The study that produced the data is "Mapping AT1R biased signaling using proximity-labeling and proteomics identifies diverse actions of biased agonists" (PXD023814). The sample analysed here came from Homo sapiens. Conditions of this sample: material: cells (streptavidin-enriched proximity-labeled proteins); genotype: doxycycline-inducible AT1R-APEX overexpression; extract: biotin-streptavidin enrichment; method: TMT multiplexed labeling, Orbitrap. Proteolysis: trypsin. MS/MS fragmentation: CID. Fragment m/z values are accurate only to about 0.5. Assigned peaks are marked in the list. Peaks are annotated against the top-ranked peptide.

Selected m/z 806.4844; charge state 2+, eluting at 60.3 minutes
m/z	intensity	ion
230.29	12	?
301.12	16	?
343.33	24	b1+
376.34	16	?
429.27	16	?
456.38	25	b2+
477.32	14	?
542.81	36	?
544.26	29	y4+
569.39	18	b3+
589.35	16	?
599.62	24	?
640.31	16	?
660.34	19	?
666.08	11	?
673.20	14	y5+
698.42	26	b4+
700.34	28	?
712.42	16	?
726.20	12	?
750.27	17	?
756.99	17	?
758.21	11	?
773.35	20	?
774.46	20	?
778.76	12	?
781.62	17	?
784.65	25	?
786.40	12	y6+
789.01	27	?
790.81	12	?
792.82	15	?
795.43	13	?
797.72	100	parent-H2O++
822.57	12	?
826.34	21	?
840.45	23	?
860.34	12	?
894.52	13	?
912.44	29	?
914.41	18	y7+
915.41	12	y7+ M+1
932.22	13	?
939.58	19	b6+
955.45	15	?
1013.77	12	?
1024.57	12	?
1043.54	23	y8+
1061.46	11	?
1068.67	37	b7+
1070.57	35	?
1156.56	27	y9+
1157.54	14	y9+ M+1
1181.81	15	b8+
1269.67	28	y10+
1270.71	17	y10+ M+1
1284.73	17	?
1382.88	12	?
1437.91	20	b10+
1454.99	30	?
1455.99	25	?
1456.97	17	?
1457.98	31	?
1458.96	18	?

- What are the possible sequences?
    [+229.1629]-LLLEQLEIQQR | confident, 99%